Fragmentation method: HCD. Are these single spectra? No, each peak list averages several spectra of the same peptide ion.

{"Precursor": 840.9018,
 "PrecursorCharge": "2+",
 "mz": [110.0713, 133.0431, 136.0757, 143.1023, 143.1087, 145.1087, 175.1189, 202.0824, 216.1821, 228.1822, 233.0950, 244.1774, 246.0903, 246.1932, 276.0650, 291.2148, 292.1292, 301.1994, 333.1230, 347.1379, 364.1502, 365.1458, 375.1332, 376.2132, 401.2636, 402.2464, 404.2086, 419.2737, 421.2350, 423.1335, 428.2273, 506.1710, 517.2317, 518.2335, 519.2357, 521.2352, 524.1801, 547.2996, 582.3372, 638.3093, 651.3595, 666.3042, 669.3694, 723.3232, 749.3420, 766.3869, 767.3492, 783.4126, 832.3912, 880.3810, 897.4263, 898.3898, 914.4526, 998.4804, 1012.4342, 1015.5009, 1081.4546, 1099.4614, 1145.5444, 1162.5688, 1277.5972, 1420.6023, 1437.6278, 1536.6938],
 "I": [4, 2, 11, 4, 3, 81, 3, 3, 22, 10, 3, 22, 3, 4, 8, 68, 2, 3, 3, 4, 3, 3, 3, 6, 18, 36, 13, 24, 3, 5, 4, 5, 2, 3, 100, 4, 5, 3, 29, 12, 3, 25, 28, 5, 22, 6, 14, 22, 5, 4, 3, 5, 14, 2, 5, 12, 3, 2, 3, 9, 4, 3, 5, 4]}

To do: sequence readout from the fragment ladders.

Converting the precursor at m/z 840.9018 (2+) to neutral mass gives 1679.789 Da.

Beginning at water plus a proton (19.018), read the y ions from the C-terminus:
y1 291.2148: +272.1970 = K(+144.10)
y2 419.2737: +128.0589 = Q
y3 582.3372: +163.0635 = Y
y4 669.3694: +87.0322 = S
y5 783.4126: +114.0432 = N
y6 914.4526: +131.0400 = M
y7 1015.5009: +101.0483 = T
y8 1162.5688: +147.0679 = F
y9 1277.5972: +115.0284 = D
y(n) 1437.6278: +160.0306 = possibly C + G
Beyond the last y ion, up to the whole peptide (MH+): 243.17 = V with the terminal +144.10

b series, N-terminal residue first, counted from a proton (1.007):
b1 244.1774: +243.1701 = V with the terminal +144.10
b(n) 404.2086: +160.0312 = possibly C + G
b(n) 519.2357: +115.0271 = D
b(n) 666.3042: +147.0685 = F
b(n) 767.3492: +101.0450 = T
b(n) 898.3898: +131.0406 = M
b(n) 1012.4342: +114.0444 = N
b(n) 1099.4614: +87.0272 = S
Difference between MH+ less water and the last b ion: 563.32 = an unresolved gap

Putting the steps together: [iTRAQ4plex]-V[160.0312]DFTMNSYQK[iTRAQ4plex]. This is not a full sequence.

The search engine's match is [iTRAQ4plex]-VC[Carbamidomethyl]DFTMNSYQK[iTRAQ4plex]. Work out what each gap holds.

160.0312 = C[Carbamidomethyl] (calculated 160.031)
Total: 1679.789 Da calculated, 1679.789 Da from the precursor.

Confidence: 99%
Fragment assignments:
- 133.0431: Imm-C(cam)
- 136.0757: Imm-Y
- 145.1087: whole tag
- 202.0824: int(NS)
- 216.1821: a1
- 233.0950: int(TM)
- 244.1774: b1
- 246.0903: int(MN)
- 276.0650: int(C[Carbamidomethyl]D)
- 291.2148: y1
- 292.1292: int(YQ)
- 333.1230: int(MNS)
- 347.1379: int(TMN)
- 364.1502: int(DFT)
- 365.1458: int(NSY)
- 376.2132: a2
- 401.2636: y2-H2O
- 402.2464: y2-NH3
- 404.2086: b2
- 419.2737: y2
- 423.1335: int(C[Carbamidomethyl]DF)
- 519.2357: b3
- 524.1801: int(C[Carbamidomethyl]DFT)
- 582.3372: y3
- 638.3093: a4
- 651.3595: y4-H2O
- 666.3042: b4
- 669.3694: y4
- 749.3420: b5-H2O
- 766.3869: y5-NH3
- 767.3492: b5
- 783.4126: y5
- 832.3912: parent-NH3²⁺
- 880.3810: b6-H2O
- 897.4263: y6-NH3
- 898.3898: b6
- 914.4526: y6
- 998.4804: y7-NH3
- 1012.4342: b7
- 1015.5009: y7
- 1081.4546: b8-H2O
- 1099.4614: b8
- 1145.5444: y8-NH3
- 1162.5688: y8
- 1277.5972: y9
- 1420.6023: y10-NH3
- 1437.6278: y10